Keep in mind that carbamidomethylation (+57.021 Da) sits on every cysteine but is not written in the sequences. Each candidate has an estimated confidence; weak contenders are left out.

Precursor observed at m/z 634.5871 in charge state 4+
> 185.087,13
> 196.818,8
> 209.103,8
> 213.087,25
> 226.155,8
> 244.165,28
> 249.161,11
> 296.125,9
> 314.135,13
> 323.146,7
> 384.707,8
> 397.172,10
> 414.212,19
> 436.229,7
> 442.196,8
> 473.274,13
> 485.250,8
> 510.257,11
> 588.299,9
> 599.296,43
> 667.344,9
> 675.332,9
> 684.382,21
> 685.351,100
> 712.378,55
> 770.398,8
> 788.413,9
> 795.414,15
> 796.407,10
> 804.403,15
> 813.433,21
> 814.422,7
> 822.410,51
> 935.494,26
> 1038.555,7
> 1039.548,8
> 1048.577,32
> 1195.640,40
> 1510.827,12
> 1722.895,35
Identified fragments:
244.165: y2 +PK
473.274: y4 +QT
588.299: y5 +D
685.351: y6 +P
822.410: y7 +H
935.494: y8 +L
1048.577: y9 +L
1195.640: y10 +F
1510.827: y13 +TTL
1722.895: y15 +PD
414.212: b3 +YLH
485.250: b4 +A
599.296: b5 +N
712.378: b6 +L
813.433: b7 +T
226.155: y2-18
667.344: y6-18
804.403: y7-18
795.414: b7-18
249.161: a2
684.382: a6
209.103: int. HA
213.087: int. PD
296.125: int. TPD-18
314.135: int. TPD
323.146: int. HAN
436.229: int. LHAN
442.196: int. PDQT
675.332: int. PDTTLF
Top candidate: YLHANLTPDTTLFLLHPDQTPK
Assignment confidence: 99%
Runners-up: none close
PTMs: none; Molecular formula: C117H179N29O34; Share of listed intensity explained: 87%; Source protein: Xaa-Pro aminopeptidase (SMACR_02260, A0A8S8ZKV1); Protein positions: 184-205; Residues the ladder does not order: Y1-H3, P8-D9, T10-L12, Q19-T20, P21-K22

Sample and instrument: Sample: Sordaria macrospora. The sample: strain: R19027 (wild type); genotype: wild type; genome: PRJNA391581; material: mycelium; time: 7 days; medium: BMM liquid medium; method: trypsin digestion, pH 8. For digestion, trypsin was used.